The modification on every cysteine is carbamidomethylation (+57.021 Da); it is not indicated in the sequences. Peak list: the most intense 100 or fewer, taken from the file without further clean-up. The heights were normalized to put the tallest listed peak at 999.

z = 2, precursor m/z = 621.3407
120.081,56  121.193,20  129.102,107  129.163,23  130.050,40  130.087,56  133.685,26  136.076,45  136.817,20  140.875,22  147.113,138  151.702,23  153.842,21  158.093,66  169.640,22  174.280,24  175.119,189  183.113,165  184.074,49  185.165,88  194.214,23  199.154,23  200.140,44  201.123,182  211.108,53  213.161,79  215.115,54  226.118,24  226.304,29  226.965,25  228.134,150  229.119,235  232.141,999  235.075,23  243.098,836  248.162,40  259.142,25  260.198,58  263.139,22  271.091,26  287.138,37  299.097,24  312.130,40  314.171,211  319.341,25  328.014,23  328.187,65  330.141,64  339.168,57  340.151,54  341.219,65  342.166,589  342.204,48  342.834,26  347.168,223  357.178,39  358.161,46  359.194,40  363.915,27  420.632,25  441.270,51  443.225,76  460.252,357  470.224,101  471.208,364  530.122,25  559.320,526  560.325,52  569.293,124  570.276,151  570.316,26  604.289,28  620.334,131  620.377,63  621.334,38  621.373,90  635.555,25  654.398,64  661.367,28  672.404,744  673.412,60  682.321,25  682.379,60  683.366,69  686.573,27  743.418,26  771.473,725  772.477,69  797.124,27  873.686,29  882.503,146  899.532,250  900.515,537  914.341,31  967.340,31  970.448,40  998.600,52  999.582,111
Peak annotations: y_1 +R 175.119 | y_2 +G 232.141 | y_3 +D 347.168 | y_4 +L 460.252 | y_5 +V 559.320 | y_6 +L 672.404 | y_7 +V 771.473 | y_8 +Q 899.532 | y_9 +V 998.600 | b_6 683.366 | y_1-NH3 158.093 | y_2-NH3 215.115 | y_3-NH3 330.141 | y_4-NH3 443.225 | y_6-H2O 654.398 | y_8-NH3 882.503 | internal-VL-CO 185.165 | internal-VQ-CO 200.140 | internal-EV-CO 201.123 | internal-EV-H2O 211.108 | internal-VL 213.161 | internal-VQ 228.134 | internal-EV 229.119 | internal-VLD 328.187 | internal-EVQ-H2O 339.168 | internal-QVL 341.219 | internal-EVQ 357.178 | internal-LVLD 441.270 | y_5+i 560.325 | y_6+i 673.412 | y_7+i 772.477
Match: (carb)-AEVQVLVLDGR [90%]
Modifications: carbamylation on the N-terminus | Formula: C53H92N16O18 | Theoretical neutral mass: 1240.6776 Da | Source protein: Large ribosomal subunit protein uL13 (RPL13A, P40429) | Location: 2-12 | Measured neutral mass: 1240.667 Da

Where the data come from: Species: Homo sapiens. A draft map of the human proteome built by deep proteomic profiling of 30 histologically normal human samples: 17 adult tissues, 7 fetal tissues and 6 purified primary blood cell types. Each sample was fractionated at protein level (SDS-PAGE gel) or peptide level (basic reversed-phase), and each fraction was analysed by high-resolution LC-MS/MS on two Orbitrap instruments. The sample: clinical group: histologically normal; time: fetal; material: liver; extract: basic reversed-phase peptide fractionation; method: basic reversed-phase fractionation, LTQ Orbitrap Elite; fraction: 07. Digestion of the proteins employed trypsin. Fragmentation was carried out by HCD.